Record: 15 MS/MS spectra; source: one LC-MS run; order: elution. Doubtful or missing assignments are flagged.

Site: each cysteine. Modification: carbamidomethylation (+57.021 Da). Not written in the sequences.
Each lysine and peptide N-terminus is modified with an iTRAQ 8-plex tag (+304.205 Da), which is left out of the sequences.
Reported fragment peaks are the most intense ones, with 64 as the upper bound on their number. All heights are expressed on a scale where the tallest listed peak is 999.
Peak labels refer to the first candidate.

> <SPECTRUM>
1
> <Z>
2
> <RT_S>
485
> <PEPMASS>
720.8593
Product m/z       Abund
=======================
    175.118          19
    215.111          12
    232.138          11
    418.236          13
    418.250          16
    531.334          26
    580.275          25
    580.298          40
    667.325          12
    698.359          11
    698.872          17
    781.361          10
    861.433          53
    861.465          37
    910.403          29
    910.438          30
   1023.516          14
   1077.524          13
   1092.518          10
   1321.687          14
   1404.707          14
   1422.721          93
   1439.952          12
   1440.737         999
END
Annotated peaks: 175.118: y1+, 580.275: y6+, 861.433: y9+, 580.298: b3+, 861.465: b6+
Possible identities: {"MGSLPASGSSSR": "tentative"}

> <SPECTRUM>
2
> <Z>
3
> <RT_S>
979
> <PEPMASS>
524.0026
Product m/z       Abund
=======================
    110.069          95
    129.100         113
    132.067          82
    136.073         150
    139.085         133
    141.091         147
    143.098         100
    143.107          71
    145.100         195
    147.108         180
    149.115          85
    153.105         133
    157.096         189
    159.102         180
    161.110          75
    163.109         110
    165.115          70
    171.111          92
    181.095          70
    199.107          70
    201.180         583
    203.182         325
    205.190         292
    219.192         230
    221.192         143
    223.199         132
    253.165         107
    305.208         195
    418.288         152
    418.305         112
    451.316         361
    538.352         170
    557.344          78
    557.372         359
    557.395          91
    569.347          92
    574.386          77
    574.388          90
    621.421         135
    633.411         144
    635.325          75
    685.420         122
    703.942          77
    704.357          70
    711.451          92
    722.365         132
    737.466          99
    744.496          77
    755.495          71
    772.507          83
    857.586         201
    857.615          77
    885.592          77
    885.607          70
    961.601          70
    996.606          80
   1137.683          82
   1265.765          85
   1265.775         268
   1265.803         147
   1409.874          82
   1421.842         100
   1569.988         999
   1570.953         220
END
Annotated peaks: 451.316: y1+, 538.352: y2+, 685.420: y3+, 996.606: y6+, 574.388: b2+, 772.507: b4+, 885.592: b5+, 557.372: b2-NH3+, 857.586: a5+, 1569.988: precursor+
Possible identities: {"LRPTIFSK": "leaning"}

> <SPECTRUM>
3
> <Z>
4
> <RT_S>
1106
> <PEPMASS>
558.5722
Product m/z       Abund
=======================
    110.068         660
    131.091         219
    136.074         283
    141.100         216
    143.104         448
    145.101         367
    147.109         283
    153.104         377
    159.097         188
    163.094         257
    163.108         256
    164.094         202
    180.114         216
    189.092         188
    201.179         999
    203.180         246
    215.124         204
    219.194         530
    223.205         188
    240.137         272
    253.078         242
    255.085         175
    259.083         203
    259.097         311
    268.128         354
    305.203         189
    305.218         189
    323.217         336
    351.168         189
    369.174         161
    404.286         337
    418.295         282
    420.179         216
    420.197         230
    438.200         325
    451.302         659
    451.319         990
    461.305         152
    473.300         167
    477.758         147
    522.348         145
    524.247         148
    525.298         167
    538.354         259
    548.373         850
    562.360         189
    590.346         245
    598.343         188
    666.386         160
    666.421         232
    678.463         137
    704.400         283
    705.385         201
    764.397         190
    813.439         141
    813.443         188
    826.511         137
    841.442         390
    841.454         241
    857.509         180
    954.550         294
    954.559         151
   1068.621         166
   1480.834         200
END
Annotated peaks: 451.319: y1+, 666.421: y3+, 404.286: b1+, 590.346: b3+, 704.400: b4+, 841.442: b5+, 598.343: b8++, 525.298: b7-H2O++, 562.360: a3+
Possible identities: {"VADNHIIQEQLSQK": "leaning"}

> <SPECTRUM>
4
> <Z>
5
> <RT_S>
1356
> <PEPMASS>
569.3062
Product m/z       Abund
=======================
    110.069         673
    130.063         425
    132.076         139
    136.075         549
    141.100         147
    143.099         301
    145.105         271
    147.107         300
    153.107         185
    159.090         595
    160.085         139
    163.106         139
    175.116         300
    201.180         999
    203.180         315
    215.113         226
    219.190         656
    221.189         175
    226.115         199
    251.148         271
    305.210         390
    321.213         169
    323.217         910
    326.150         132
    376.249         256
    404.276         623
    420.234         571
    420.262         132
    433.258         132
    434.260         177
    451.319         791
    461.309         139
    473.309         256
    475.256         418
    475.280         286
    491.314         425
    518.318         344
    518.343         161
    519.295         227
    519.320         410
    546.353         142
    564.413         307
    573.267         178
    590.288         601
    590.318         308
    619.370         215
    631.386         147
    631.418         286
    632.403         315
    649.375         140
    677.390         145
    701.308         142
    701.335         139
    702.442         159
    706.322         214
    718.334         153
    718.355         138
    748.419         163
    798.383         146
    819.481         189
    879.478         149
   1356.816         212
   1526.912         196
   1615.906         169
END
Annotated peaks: none
Possible identities: none found

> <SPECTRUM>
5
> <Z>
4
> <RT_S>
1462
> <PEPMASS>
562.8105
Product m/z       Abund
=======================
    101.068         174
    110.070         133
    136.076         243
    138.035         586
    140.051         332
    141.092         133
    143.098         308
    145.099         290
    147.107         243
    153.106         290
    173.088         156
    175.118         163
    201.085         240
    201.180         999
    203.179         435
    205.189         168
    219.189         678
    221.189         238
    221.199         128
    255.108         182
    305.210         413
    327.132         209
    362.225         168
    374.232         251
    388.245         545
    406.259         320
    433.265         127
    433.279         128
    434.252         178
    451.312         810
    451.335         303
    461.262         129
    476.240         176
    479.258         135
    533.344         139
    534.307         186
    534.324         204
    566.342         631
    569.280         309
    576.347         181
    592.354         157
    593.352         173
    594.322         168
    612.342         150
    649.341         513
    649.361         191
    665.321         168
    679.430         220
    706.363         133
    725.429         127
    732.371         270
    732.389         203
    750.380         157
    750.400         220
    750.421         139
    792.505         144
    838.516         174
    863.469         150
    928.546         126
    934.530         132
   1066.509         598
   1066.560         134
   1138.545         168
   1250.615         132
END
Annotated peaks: none
Possible identities: no reliable match

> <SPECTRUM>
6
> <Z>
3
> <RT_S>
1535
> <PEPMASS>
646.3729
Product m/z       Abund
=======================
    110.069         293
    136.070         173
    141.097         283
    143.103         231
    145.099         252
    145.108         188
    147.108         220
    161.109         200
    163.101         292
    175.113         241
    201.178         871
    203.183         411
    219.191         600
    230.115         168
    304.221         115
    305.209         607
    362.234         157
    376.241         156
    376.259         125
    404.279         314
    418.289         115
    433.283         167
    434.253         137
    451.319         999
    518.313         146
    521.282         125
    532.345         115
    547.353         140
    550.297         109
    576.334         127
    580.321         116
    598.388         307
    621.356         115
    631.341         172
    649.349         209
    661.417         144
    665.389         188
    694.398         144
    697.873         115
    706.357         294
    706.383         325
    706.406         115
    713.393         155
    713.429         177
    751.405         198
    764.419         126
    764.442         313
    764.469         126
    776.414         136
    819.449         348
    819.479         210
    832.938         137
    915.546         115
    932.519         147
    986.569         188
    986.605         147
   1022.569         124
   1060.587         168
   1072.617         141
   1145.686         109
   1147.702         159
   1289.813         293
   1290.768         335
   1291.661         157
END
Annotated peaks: none
Possible identities: unidentified

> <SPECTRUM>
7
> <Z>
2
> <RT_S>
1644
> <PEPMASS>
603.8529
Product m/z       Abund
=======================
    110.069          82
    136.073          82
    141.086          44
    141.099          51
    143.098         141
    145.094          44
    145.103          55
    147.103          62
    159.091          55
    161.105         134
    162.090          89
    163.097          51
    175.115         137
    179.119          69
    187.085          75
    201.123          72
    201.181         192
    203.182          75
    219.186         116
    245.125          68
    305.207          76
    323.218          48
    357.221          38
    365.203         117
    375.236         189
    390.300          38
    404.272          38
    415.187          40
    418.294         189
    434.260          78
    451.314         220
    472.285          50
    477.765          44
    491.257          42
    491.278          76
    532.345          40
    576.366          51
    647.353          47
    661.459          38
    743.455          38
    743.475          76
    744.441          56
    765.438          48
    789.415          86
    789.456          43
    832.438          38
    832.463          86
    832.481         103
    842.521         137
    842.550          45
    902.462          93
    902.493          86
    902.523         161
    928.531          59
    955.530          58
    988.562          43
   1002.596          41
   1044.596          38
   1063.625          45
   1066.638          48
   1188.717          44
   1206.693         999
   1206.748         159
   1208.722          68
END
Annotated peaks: none
Possible identities: no confident match

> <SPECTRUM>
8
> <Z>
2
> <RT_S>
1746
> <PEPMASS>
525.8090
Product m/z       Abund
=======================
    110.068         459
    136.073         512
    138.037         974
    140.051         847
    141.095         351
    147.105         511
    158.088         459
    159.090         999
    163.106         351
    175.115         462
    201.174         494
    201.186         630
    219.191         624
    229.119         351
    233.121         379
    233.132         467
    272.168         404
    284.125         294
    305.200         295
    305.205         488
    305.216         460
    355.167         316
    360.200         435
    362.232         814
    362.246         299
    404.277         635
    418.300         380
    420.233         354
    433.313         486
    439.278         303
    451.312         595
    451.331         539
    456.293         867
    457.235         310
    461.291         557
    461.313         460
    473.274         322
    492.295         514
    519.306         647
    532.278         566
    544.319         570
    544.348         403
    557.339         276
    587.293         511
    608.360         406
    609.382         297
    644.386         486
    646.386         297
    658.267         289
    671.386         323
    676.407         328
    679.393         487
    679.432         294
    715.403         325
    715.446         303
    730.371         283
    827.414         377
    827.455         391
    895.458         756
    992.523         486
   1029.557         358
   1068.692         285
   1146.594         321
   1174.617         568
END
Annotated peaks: none
Possible identities: unidentified

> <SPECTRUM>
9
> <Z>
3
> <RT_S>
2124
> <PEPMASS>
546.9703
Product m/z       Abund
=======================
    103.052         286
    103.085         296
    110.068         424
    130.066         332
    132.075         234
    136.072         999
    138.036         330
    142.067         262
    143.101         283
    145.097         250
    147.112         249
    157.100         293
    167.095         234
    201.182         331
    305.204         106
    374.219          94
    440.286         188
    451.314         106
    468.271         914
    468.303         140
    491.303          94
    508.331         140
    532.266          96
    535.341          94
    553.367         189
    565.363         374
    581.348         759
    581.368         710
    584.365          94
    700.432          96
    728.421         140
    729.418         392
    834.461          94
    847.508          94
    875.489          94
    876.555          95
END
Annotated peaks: none
Possible identities: no reliable match

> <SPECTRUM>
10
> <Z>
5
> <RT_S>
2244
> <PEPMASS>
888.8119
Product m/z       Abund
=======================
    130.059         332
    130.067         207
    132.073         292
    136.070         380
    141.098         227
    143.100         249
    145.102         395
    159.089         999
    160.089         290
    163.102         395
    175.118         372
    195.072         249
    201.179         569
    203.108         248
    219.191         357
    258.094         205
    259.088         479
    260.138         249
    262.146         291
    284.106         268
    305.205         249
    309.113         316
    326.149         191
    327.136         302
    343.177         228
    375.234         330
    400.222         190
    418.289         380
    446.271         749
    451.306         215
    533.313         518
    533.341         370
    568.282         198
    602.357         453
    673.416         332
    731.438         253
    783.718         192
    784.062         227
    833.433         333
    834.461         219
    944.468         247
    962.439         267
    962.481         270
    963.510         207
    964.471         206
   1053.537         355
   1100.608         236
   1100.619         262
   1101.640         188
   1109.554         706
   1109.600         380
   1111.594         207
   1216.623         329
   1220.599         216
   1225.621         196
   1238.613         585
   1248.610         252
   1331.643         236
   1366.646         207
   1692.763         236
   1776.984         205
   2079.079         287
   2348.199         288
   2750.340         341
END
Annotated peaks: none
Possible identities: no peptide assigned

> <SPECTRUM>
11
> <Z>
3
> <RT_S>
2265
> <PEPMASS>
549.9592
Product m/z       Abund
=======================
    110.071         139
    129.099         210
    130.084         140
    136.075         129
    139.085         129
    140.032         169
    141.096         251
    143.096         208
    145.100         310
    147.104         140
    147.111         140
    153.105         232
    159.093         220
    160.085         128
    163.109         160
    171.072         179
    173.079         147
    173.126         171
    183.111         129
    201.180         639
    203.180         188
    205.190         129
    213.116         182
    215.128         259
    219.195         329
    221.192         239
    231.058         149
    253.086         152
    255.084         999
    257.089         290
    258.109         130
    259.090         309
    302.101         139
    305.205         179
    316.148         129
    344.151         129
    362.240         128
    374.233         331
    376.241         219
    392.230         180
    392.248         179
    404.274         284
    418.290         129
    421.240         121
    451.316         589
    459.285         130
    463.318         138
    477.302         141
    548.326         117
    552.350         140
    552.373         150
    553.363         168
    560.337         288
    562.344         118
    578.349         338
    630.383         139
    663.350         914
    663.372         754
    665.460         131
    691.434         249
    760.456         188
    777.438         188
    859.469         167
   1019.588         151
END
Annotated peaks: none
Possible identities: unidentified

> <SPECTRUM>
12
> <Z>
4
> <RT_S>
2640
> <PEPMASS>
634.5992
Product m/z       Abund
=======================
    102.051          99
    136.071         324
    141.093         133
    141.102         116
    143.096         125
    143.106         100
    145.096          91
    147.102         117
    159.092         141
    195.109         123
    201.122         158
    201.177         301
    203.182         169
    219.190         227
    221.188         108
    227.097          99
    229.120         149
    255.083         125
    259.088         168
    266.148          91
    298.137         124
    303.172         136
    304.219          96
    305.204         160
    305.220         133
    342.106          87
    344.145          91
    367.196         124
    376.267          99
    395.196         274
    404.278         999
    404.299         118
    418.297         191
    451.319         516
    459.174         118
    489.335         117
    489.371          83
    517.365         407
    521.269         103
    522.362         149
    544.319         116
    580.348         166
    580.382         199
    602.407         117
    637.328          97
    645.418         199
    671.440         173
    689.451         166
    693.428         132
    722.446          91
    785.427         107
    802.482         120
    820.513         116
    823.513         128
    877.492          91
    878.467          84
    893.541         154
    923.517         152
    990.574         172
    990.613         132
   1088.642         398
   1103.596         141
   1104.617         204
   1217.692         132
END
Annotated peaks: none
Possible identities: unidentified

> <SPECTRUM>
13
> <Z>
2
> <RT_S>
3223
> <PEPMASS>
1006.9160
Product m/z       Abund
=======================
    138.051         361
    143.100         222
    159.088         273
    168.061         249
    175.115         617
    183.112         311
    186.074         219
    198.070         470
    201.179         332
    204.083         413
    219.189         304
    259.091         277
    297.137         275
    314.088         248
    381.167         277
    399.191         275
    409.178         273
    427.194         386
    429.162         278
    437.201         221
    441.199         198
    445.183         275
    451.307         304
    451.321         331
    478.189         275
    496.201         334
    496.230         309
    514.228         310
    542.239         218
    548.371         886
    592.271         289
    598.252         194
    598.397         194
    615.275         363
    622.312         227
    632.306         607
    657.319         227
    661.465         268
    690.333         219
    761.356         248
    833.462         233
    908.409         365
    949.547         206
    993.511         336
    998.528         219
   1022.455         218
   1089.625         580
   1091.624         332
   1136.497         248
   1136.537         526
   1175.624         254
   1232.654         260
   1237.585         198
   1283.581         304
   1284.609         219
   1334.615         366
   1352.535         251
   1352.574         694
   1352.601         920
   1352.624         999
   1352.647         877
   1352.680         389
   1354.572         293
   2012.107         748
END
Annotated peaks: none
Possible identities: no peptide assigned

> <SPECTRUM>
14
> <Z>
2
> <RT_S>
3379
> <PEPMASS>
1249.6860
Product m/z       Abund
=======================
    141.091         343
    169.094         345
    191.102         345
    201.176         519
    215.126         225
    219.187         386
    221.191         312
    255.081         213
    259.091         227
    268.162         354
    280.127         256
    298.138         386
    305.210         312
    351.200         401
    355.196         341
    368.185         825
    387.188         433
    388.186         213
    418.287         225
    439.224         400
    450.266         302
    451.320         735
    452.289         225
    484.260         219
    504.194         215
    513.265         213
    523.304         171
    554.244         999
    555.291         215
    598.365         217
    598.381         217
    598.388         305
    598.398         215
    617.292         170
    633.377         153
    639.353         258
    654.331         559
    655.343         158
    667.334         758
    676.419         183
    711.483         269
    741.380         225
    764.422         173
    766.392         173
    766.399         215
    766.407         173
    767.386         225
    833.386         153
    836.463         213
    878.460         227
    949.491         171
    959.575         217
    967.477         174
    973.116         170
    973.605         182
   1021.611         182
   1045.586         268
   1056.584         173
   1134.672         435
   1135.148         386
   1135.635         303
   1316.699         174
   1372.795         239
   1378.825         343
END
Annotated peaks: none
Possible identities: not identified

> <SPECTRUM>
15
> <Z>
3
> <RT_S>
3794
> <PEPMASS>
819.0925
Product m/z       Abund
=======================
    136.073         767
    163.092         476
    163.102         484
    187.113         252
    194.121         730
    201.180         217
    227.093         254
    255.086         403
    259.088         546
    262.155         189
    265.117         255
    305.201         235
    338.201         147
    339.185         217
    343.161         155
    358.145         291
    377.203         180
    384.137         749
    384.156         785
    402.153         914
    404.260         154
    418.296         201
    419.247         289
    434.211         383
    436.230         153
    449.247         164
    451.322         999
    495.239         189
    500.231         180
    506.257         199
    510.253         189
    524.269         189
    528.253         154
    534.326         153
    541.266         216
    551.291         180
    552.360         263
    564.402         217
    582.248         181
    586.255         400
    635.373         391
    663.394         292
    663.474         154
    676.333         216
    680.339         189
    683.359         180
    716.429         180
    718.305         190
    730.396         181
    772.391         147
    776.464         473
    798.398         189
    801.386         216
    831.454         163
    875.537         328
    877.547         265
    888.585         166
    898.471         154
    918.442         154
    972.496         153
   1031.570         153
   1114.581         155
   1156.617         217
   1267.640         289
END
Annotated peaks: none
Possible identities: unassigned

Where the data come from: Sample species: Arachis hypogaea. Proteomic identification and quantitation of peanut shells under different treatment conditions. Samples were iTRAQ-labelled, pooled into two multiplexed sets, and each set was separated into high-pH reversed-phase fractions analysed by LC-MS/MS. The sample: run type: fraction series; material: shell; extract: high-pH reversed-phase peptide fraction; itraq channels: mixed treatment conditions. Proteolysis was carried out with trypsin. Analysis was carried out on TripleTOF 5600.